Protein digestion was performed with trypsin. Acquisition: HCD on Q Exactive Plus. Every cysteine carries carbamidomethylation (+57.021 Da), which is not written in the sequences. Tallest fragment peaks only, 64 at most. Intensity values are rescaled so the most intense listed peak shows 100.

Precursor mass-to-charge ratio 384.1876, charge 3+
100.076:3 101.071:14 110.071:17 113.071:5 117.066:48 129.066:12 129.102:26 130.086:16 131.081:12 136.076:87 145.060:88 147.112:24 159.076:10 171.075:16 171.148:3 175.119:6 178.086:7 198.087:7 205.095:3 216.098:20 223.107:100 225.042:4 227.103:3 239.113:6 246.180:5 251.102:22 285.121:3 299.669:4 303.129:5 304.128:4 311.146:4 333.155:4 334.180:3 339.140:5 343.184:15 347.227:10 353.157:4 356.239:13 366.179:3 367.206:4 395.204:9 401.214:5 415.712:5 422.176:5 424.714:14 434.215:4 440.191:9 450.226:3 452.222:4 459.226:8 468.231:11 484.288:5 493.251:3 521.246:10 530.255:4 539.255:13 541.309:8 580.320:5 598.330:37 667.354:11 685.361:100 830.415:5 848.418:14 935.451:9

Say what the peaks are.
  147.112 y1
  246.180 y2
  347.227 y3
  484.288 y4
  541.309 y5
  598.330 y6
  299.669 y6++
  685.361 y7
  343.184 y7++
  848.418 y8
  424.714 y8++
  935.451 y9
  468.231 y9++
  145.060 b2
  216.098 b3
  303.129 b4
  129.102 y1-H2O
  130.086 y1-NH3
  580.320 y6-H2O
  667.354 y7-H2O
  334.180 y7-H2O++
  830.415 y8-H2O
  415.712 y8-H2O++
  459.226 y9-H2O++
  198.087 b3-H2O
  285.121 b4-H2O
  117.066 a2
  101.071 int(GA-CO)
  129.066 int(GA)
  131.081 int(AS-CO)
  159.076 int(AS)
  223.107 int(SY-CO)
  239.113 int(HT)
  251.102 int(SY)
  339.140 int(SGGH)
  353.157 int(GGHT)
  395.204 int(GHTV)
  110.071 imm. H
  136.076 imm. Y

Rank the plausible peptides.
SGASYSGGHTVK, 99%

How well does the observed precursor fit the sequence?
The deviation from the calculated m/z of 384.1878 is -0.4 ppm.

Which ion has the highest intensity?
Ion y7 is the peak at m/z 685.361: the last 7 residues (SGGHTVK), charge 1+.